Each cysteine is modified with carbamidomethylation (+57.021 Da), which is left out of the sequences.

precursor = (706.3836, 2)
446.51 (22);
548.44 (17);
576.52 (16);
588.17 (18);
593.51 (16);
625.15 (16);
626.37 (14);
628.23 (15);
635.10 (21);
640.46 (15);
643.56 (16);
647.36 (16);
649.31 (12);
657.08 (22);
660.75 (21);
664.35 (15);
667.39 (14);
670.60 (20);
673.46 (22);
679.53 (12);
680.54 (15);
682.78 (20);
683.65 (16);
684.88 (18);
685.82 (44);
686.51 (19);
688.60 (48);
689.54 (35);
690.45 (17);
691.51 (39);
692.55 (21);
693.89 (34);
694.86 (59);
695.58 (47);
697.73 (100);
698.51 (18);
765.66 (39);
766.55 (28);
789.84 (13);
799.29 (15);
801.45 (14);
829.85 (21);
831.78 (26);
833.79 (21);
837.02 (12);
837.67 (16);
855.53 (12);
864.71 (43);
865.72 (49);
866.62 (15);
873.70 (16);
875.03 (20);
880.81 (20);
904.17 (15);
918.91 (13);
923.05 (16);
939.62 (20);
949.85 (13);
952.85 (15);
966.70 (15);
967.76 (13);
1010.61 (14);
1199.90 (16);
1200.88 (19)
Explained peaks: 446.51 [y4], 593.51 [y5 +F], 765.66 [y7 +AT], 864.71 [y8 +V], 1199.90 [y11 +DGY], 657.08 [y12^2 +L], 548.44 [b5], 966.70 [b9], 576.52 [y5-NH3], 697.73 [parent-H2O^2]
Potential peptides:
#1 VLDGYVATFALSR - confident, 99%
Modifications: none
Precursor error: +1.4 ppm
Share of listed intensity explained: 21%
Bond coverage: 6 of 12
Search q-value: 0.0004
Protein match: Bet v I/Major latex protein domain-containing protein (SELMODRAFT_447712, D8T1R3)
Position in protein: 96-108
Protein's organism: Selaginella moellendorffii

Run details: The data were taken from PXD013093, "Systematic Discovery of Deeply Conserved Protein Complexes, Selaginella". The sample was taken from Selaginella moellendorffii. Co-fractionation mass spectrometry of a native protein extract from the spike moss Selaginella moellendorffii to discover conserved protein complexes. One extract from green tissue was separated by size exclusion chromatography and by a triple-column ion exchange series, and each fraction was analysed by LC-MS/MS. Sample conditions: run type: fraction series; material: green tissue; extract: native protein extract, size exclusion chromatography; fraction: SEC fraction 30. Enzymatic digestion was performed using trypsin. Acquisition instrument: Orbitrap Fusion Lumos. Fragment tolerance: 0.5 m/z.